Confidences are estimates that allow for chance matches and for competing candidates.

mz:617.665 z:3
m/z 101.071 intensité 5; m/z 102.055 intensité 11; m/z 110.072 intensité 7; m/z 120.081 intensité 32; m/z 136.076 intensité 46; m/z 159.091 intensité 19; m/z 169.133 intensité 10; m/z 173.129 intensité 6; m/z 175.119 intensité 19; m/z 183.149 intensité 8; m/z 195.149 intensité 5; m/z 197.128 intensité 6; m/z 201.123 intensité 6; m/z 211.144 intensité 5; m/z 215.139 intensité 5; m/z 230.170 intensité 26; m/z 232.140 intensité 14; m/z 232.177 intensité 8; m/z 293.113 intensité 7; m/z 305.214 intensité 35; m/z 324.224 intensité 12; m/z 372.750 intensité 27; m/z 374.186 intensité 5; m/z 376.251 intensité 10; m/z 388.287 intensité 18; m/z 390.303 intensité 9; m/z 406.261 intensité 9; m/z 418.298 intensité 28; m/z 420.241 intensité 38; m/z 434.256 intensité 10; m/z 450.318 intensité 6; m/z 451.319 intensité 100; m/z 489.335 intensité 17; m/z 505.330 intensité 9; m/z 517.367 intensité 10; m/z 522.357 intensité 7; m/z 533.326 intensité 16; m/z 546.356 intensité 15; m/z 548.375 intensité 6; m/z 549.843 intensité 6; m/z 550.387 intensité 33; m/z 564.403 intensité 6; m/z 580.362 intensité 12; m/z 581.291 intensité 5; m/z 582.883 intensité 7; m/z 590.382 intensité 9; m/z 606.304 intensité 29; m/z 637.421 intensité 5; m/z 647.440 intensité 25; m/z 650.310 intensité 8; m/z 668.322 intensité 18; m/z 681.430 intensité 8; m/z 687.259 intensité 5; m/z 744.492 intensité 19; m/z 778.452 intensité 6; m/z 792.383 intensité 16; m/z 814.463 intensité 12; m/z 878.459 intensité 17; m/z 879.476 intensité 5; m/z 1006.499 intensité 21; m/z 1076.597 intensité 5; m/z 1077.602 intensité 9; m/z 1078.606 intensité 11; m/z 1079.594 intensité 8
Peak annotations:
  451.319 y1 +K[TMTpro]
  550.387 y2 +V
  681.430 y3 +M
  434.256 b1 +[TMTpro]-E
  581.291 b2 +M[Oxidation]
  668.322 b3 +S
  878.459 b5 +PL
  650.310 b3-H2O
  814.463 b5-CH4SO
  406.261 a1
  102.055 E immonium
  136.076 Y immonium
  305.214 whole tag
Match: [TMTpro]-EM[Oxidation]SPLYEMVK[TMTpro]
Probability correct: 0.99
Mods: a TMTpro tag on the N-terminus, oxidation on M2 and a TMTpro tag on K10 | Molecular formula: C70[13C]14H137N13[15N]4O24S2 | Matched intensity: 33% | Bond coverage: 7 of 9

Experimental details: Organism(s): Arabidopsis thaliana. The sample: material: seedlings; medium: MS solid medium. Cleaved with trypsin. MS2 spectra: HCD, acquired on Q Exactive HF.